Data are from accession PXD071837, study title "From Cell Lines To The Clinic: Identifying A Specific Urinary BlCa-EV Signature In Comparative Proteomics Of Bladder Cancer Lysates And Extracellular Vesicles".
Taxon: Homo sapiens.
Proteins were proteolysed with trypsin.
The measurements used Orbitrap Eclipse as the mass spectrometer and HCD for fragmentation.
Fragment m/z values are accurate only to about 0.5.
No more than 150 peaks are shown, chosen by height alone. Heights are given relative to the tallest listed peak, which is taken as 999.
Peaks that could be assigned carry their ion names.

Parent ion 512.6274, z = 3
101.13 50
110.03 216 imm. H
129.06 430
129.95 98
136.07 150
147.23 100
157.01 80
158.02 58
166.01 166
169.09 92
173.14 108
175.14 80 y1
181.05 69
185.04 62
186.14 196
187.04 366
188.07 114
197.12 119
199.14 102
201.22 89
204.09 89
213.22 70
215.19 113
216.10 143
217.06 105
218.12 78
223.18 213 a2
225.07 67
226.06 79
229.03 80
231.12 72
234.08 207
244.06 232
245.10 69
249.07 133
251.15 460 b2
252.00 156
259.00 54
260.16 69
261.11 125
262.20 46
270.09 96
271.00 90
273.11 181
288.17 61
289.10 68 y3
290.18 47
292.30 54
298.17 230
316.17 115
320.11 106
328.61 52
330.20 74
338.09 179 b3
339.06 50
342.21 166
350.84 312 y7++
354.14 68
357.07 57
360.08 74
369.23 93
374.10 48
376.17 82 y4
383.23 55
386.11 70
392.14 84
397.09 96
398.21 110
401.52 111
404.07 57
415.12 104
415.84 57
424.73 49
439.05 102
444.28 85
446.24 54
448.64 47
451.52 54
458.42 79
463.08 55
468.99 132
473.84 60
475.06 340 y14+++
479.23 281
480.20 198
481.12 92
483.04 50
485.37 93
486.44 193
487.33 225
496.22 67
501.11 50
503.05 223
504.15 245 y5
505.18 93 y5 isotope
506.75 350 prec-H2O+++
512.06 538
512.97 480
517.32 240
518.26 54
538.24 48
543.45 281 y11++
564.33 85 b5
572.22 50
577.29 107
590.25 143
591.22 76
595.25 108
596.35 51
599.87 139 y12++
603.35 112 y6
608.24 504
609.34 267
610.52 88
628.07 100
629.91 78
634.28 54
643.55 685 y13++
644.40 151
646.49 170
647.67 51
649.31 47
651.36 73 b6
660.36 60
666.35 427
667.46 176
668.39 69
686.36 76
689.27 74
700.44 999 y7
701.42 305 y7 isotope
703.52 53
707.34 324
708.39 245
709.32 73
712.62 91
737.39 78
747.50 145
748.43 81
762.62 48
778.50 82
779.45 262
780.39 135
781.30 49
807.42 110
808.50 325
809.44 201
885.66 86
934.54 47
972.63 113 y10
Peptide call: IHSLLSGKPVQSGGR - almost certain
Modifications: none
Elemental formula: C66H114N22O20
Calculated monoisotopic mass: 1534.8580 Da
Error: +1.6 ppm
Explained intensity: 26%
Bond coverage: 12 of 14
Source protein: mRNA export factor GLE1 (GLE1, Q53GS7)
Location: 448-462
Precursor neutral mass: 1534.860 Da
Stretches of unproven order: G7-K8